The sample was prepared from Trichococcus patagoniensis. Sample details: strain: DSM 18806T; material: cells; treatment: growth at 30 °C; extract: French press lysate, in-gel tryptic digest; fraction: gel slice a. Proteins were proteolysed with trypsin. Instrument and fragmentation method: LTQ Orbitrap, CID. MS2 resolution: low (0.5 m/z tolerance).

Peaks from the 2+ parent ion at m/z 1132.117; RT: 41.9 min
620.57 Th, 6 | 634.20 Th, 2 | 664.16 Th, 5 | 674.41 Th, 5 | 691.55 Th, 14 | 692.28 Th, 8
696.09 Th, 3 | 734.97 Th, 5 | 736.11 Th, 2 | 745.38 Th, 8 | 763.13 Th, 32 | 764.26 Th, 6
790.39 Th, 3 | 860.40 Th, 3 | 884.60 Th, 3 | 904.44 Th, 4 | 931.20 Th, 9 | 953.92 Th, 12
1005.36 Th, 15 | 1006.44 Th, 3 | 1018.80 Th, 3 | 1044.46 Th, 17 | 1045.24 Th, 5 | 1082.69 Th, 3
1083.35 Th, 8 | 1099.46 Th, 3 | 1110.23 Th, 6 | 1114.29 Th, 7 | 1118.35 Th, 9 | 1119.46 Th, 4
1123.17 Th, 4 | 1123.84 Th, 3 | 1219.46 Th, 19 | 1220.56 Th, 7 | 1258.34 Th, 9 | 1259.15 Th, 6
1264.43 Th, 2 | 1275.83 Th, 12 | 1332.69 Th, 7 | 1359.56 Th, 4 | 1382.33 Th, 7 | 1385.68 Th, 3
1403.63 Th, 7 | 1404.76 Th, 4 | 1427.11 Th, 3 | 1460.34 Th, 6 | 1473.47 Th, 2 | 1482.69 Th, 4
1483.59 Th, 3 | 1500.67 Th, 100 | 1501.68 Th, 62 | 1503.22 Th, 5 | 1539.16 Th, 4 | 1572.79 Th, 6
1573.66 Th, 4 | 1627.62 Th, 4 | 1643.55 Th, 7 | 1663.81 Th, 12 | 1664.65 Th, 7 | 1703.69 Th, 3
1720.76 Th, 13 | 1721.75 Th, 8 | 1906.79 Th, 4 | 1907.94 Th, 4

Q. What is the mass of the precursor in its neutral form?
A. (m/z − 1.00728) × 2 = 2262.219 Da.

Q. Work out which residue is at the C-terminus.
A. Arginine (R)

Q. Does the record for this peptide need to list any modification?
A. The answer is no.

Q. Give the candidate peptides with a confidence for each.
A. VKEWGYPALTITNVAGSTLSR (prob. 99%)

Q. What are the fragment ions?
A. 691.55 is y7, 745.38 is b6-H2O, 763.13 is b6, 764.26 is b6 isotope, 790.39 is y8, 860.40 is b7, 904.44 is y9, 931.20 is b8, 953.92 is y18²⁺, 1005.36 is y10, 1006.44 is y10 isotope, 1044.46 is b9, 1118.35 is y11, 1119.46 is y11 isotope, 1219.46 is y12, 1220.56 is y12 isotope, 1258.34 is b11, 1259.15 is b11 isotope, 1332.69 is y13, 1359.56 is b12, 1385.68 is y14-H2O, 1403.63 is y14, 1404.76 is y14 isotope, 1473.47 is b13, 1482.69 is y15-H2O, 1500.67 is y15, 1501.68 is y15 isotope, 1572.79 is b14, 1573.66 is b14 isotope, 1643.55 is b15, 1663.81 is y16, 1664.65 is y16 isotope, 1703.69 is y17-NH3, 1720.76 is y17, 1721.75 is y17 isotope, 1906.79 is y18, 1907.94 is y18 isotope

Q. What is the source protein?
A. Glutamine--fructose-6-phosphate aminotransferase [isomerizing] (glmS, A0A2T5INW7), residues 362 to 382.

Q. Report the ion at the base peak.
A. It is y15 at m/z 1500.67: the last 15 residues (PALTITNVAGSTLSR), charge 1+.

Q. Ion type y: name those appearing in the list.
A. y7, y8, y9, y10, y11, y12, y13, y14, y15, y16, y17 and y18.